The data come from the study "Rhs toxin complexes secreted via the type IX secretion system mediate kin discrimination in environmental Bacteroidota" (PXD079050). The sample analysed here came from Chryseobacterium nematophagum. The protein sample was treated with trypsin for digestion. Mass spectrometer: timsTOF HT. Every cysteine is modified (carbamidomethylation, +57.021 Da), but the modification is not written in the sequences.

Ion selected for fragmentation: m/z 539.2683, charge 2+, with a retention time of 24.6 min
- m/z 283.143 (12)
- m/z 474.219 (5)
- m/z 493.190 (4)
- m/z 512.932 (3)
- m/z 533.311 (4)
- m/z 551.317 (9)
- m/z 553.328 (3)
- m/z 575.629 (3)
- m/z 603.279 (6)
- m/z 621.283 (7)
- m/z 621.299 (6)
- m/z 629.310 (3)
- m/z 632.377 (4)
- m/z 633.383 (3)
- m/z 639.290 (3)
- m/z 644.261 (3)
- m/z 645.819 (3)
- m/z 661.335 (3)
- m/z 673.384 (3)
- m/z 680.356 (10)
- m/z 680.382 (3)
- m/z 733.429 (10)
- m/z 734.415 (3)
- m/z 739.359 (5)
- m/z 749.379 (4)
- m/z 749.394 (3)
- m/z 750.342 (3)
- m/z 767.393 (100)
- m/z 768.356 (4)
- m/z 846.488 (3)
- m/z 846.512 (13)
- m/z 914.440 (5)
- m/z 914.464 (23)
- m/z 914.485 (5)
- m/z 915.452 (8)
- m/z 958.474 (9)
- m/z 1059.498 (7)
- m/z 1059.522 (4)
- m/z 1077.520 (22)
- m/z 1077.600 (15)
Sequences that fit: {"YFSEEKFK": "99%"}
Formula: C52H72N10O15
Calculated mass: 1076.5179 Da
Matched intensity: 55%
Backbone bonds with an ion: 4 of 7
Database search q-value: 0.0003
Protein: S9 family peptidase (D1632_05005, A0A3M7LE73)
Protein's organism: Chryseobacterium nematophagum
Ion assignments:
283.143 → a2
474.219 → internal SEEK
493.190 → internal FSEE
533.311 → y4-H2O
551.317 → y4
680.356 → y5
749.379 → y6-H2O
767.393 → y6
914.464 → y7
1077.520 → precursor